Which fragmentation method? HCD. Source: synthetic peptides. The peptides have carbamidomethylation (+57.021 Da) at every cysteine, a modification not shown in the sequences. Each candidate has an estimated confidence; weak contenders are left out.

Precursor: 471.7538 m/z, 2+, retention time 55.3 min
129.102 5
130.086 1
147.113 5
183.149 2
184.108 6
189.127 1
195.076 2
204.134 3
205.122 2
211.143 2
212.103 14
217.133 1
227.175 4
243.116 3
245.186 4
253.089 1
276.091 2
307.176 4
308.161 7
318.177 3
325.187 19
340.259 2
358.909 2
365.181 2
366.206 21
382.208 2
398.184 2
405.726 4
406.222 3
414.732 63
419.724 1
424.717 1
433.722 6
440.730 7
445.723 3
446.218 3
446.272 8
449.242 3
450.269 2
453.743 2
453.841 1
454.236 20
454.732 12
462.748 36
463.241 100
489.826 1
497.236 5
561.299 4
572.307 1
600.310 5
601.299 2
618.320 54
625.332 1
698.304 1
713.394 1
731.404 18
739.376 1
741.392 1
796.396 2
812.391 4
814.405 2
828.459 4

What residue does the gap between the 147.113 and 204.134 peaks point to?
The difference is 57.021, which corresponds to glycine (G), residue mass 57.021.

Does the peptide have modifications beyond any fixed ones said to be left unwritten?
Modifications to report: none.

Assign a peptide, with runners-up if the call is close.
NPLGDKNGK (prob. 99%)

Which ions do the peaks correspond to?
147.113 -> y1 | 204.134 -> y2 | 318.177 -> y3 | 446.272 -> y4 | 561.299 -> y5 | 618.320 -> y6 | 731.404 -> y7 | 366.206 -> y7++ | 828.459 -> y8 | 414.732 -> y8++ | 212.103 -> b2 | 325.187 -> b3 | 382.208 -> b4 | 497.236 -> b5 | 625.332 -> b6 | 739.376 -> b7 | 796.396 -> b8 | 129.102 -> y1-H2O | 130.086 -> y1-NH3 | 600.310 -> y6-H2O | 601.299 -> y6-NH3 | 713.394 -> y7-H2O | 405.726 -> y8-H2O++ | 406.222 -> y8-NH3++ | 195.076 -> b2-NH3 | 307.176 -> b3-H2O | 308.161 -> b3-NH3 | 365.181 -> b4-NH3 | 184.108 -> a2 | 462.748 -> parent-H2O++ | 463.241 -> parent-NH3++ | 183.149 -> internal-PL-CO | 211.143 -> internal-PL

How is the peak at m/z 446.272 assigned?
m/z 446.272 = y4; the last 4 residues (KNGK), charge 1+.

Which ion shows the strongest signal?
For m/z 463.241, the assignment is parent-NH3++: the whole peptide after loss of ammonia.